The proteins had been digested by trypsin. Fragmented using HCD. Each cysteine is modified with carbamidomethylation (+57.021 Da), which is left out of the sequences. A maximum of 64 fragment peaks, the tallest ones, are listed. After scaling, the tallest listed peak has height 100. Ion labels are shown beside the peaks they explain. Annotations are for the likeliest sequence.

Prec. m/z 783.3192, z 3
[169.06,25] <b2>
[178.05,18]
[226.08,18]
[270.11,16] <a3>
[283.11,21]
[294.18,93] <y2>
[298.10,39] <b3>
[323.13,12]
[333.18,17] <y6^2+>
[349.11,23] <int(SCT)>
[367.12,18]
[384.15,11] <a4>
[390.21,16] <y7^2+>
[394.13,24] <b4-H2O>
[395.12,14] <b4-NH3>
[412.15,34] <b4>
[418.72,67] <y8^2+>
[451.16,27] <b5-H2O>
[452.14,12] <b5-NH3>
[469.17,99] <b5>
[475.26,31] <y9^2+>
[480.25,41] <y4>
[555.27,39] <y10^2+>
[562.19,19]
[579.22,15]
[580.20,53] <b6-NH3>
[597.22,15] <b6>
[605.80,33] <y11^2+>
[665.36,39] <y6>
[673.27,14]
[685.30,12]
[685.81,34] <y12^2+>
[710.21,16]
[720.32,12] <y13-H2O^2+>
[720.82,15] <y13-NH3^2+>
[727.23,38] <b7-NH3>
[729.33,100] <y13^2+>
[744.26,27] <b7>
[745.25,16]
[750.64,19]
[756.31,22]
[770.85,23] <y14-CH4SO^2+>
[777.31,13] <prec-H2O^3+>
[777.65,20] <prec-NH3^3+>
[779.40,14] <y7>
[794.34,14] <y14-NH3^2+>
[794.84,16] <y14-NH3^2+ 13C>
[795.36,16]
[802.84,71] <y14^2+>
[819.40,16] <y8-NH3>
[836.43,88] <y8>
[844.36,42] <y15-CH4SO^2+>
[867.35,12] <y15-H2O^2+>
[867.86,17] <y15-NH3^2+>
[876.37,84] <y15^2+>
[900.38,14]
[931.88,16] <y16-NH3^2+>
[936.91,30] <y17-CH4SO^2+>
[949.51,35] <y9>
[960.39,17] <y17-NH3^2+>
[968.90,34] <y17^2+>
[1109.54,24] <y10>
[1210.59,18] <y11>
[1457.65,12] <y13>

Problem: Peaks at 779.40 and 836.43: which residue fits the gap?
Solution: The gap equals 57.03 and corresponds to glycine (G), which has a residue mass of 57.02.

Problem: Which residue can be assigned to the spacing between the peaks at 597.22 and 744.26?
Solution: The residue mass of methionine (M) with oxidation is 147.04, which matches the gap of 147.04.

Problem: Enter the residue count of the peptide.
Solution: The peptide has 21 residues.

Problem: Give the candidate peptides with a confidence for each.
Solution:
* [Gln->pyro-Glu]-QGENGQM[Oxidation]M[Oxidation]SCTCLGNGKGEFK (confident)

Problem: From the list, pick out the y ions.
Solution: y2, y4, y6, y7, y8, y9, y10, y11, y12, y13, y14, y15 and y17.